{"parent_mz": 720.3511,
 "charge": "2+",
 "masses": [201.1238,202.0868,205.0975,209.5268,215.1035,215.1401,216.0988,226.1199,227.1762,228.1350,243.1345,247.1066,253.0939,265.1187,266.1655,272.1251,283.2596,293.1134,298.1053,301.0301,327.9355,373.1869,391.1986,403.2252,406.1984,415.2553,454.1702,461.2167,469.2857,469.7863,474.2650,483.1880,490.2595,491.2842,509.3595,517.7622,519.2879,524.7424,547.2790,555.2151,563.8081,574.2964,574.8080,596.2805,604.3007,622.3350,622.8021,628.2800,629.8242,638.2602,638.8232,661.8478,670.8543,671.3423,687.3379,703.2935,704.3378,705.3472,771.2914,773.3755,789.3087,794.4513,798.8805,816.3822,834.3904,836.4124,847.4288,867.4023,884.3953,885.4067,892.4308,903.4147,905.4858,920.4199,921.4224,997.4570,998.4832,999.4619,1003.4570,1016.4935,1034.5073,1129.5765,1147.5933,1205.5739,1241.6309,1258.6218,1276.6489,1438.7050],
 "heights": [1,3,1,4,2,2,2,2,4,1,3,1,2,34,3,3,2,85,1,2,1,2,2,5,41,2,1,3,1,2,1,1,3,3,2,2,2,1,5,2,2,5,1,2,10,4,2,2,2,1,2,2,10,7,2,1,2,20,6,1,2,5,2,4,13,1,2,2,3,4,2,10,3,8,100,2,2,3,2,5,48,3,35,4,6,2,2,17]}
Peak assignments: 201.1238: internal IS, 215.1401: internal EL-CO, 216.0988: internal TGG, 227.1762: internal LI, 243.1345: internal EL, 253.0939: internal HD, 265.1187: a2+, 266.1655: y2+, 293.1134: b2+, 403.2252: y3+, 406.1984: b3+, 461.2167: y9++, 490.2595: y4+, 491.2842: a4+, 517.7622: y10++, 519.2879: b4+, 547.2790: y5+, 574.2964: y11++, 604.3007: y6+, 629.8242: y12-H2O++, 638.8232: y12++, 687.3379: y7-H2O+, 705.3472: y7+, 816.3822: y8-H2O+, 834.3904: y8+, 836.4124: b7+, 903.4147: y9-H2O+, 921.4224: y9+, 1016.4935: y10-H2O+, 1034.5073: y10+, 1129.5765: y11-H2O+, 1147.5933: y11+, 1258.6218: y12-H2O+, 1276.6489: y12+
Match: YELISETGGSHDK[Label:2H(4)] (confidence 99%)
Mods: a SILAC label on K13 | Calculated monoisotopic mass: 1438.6878 Da | Error: -0.1 ppm | Backbone bonds with an ion: 11 of 12 | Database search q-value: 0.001

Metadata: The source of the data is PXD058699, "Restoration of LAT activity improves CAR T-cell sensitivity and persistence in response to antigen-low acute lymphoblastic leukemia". Sample from Homo sapiens. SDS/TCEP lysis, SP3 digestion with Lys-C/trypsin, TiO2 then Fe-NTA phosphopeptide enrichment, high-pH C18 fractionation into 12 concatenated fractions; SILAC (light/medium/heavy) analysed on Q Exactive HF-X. Digestion of the proteins employed trypsin. Note that the instrument was Q Exactive HF-X. Fragment peaks have been charge-reduced to 1+ wherever their charge could be determined.